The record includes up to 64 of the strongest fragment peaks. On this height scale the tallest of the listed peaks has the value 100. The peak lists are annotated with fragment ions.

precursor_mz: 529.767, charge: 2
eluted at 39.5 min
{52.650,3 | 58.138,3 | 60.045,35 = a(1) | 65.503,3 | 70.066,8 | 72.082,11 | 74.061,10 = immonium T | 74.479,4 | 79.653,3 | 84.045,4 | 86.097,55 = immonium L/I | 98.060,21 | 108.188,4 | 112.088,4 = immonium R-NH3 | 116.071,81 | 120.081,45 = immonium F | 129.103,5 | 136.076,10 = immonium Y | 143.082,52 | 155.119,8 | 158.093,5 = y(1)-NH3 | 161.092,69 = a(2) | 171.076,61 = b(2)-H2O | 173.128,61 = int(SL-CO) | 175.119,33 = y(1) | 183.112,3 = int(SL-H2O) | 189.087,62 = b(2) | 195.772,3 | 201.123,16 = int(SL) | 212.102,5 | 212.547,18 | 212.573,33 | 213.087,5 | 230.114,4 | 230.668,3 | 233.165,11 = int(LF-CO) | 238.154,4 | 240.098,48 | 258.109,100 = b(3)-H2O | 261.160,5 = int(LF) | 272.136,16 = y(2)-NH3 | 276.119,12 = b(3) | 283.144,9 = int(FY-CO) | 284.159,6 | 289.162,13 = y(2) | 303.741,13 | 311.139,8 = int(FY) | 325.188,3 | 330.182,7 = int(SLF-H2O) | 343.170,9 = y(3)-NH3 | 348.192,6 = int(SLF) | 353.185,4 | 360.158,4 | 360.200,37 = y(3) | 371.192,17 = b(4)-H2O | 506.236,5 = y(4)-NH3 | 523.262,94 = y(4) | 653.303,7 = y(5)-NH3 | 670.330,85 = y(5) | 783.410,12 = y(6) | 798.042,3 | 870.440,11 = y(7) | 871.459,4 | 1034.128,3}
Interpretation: STSLFYANR (prob. 99%)
Mods: none
Chemical formula: C47H71N13O15
Theoretical neutral mass: 1057.5193 Da
Bond coverage: 7 of 8
Order not fixed by the main ion series: S1-T2

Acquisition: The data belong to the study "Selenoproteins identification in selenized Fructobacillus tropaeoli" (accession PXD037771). The sample was prepared from Fructobacillus tropaeoli. Sample details: strain: CRL 2034; material: cell-free extract; medium: MRSf; time: 24 h growth; extract: size-exclusion chromatography selenium peak fraction, trypsin digest. Proteolytic enzyme: trypsin. Data were collected with HCD fragmentation on Q Exactive HF.